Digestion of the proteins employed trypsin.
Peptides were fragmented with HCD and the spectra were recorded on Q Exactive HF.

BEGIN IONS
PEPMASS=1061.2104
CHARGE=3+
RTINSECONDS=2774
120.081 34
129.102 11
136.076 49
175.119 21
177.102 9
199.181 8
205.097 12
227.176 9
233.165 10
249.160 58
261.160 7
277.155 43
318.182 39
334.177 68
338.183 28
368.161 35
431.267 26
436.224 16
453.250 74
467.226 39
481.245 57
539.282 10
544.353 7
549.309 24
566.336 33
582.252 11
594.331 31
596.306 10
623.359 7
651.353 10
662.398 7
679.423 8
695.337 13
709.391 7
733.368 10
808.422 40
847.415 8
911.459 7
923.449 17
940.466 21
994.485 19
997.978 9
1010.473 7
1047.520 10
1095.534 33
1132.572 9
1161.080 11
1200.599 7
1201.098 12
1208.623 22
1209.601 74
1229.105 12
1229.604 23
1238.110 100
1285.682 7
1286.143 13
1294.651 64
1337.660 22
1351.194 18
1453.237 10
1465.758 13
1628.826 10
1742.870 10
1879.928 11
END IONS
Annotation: 175.119 is y1 +R | 338.183 is y2 +Y | 467.226 is y3 +E | 582.252 is y4 +D | 695.337 is y5 +I | 808.422 is y6 +I | 923.449 is y7 +D | 994.485 is y8 +A | 1095.534 is y9 +T | 1208.623 is y10 +L | 1337.660 is y11 +E | 1465.758 is y12 +K | 1628.826 is y13 +Y | 1742.870 is y14 +N | 1879.928 is y15 +H | 940.466 is y15^2 | 997.978 is y16^2 +D | 1047.520 is y17^2 +V | 1132.572 is y19^2 +GL | 1161.080 is y20^2 +G | 1209.601 is y21^2 +P | 1238.110 is y22^2 +G | 1294.651 is y23^2 +L | 1351.194 is y24^2 +I | 1453.237 is y26^2 +GF | 277.155 is b2 +LY | 334.177 is b3 +G | 481.245 is b4 +F | 594.331 is b5 +I | 1200.599 is y21-H2O^2 | 1201.098 is y21-NH3^2 | 1229.105 is y22-H2O^2 | 1229.604 is y22-NH3^2 | 1286.143 is y23-NH3^2 | 249.160 is a2 | 453.250 is a4 | 566.336 is a5 | 177.102 is GF-CO internal | 199.181 is IL-CO internal | 205.097 is GF internal | 227.176 is IL internal | 233.165 is FI-CO internal | 261.160 is FI internal | 318.182 is GFI internal | 368.161 is YGF internal | 431.267 is GFIL internal | 539.282 is PGGLVD internal | 120.081 is imm. F | 136.076 is imm. Y
Proposed sequence: LYGFILGPGGLVDHNYKELTADIIDEYR
Assignment confidence: 99%
Runners-up: n/a
Elemental formula: C147H221N35O44
Monoisotopic mass: 3180.6132 Da
Mass error: -1.2 ppm
Share of listed intensity explained: 90%
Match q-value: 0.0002
Residues whose order the peaks leave open: L1-Y2, G10-L11